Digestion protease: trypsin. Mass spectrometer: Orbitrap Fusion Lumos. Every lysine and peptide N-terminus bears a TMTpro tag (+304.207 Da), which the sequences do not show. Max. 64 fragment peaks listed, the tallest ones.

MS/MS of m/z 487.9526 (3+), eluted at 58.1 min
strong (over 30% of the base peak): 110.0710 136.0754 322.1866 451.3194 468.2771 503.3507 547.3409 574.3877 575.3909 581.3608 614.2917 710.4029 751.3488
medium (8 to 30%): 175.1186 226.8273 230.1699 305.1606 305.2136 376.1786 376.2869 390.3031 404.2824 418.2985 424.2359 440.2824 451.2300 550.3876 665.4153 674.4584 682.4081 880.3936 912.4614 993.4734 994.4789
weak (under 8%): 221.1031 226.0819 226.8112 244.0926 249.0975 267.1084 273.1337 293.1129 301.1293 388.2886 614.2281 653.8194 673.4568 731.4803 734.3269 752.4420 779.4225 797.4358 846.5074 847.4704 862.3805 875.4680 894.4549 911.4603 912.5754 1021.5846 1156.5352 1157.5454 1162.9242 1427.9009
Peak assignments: 451.3194 -> y1+, 550.3876 -> y2+, 665.4153 -> y3+, 752.4420 -> y4+, 418.2985 -> b1+, 547.3409 -> b2+, 710.4029 -> b3+, 797.4358 -> b4+, 912.4614 -> b5+, 779.4225 -> b4-H2O+, 894.4549 -> b5-H2O+, 390.3031 -> a1+, 682.4081 -> a3+, 136.0754 -> immonium Y, 305.2136 -> whole tag
Ranked matches:
#1 LEYSDVK, 99%
Chemical formula: C54[13C]14H110N10[15N]4O20
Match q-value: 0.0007
Neutral mass: 1460.836 Da
Looks chimeric with: YLEHYEFR/3 at m/z 487.59, with 175.1186 -> y1+, 322.1866 -> y2+, 451.2300 -> y3+, 581.3608 -> b2+, 614.2917 -> y4+, 751.3488 -> y5+, 880.3936 -> y6+, 993.4734 -> y7+